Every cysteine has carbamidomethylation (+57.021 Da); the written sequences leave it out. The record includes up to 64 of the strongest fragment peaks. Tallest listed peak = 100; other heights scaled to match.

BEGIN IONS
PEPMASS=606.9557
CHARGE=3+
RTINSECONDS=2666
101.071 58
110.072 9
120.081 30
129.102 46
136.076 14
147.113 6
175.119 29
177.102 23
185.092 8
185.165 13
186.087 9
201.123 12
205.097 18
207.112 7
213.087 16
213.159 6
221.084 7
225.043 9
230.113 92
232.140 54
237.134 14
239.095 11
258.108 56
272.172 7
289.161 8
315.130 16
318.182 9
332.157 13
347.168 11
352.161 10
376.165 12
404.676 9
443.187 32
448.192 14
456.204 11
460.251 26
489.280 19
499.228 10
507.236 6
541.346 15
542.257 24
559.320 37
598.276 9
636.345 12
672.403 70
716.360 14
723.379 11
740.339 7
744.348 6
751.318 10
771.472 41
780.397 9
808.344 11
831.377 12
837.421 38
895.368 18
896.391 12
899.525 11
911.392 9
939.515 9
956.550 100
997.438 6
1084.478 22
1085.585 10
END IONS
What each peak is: H immonium at 110.072, F immonium at 120.081, y1 at 175.119, b2 at 237.134, y2 at 289.161, b3 at 352.161, b9 2+ at 456.204, y4 at 489.280, b4 at 499.228, y5 at 636.345, y6 at 723.379, b7 at 740.339, y7 at 780.397, y8 at 837.421, b9 at 911.392
ID: VHDFPSGNGAGGSFSLNR (confidence 99%)
Modifications: none
Elemental formula: C78H115N25O26
Precursor error: +0.4 ppm
Share of listed intensity explained: 18%
Bond coverage: 12 of 17
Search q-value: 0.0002
Organism: Mus musculus
Observed mass: 1817.845 Da

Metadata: Source organism: Mus musculus. The sample: strain: E14 mouse embryonic stem cells; material: cell lysate; genotype: stable expression of human PADI4; extract: cyclic peptide pull-down. Proteolysis: trypsin. The instrument in this experiment was Q Exactive; ions were fragmented by HCD.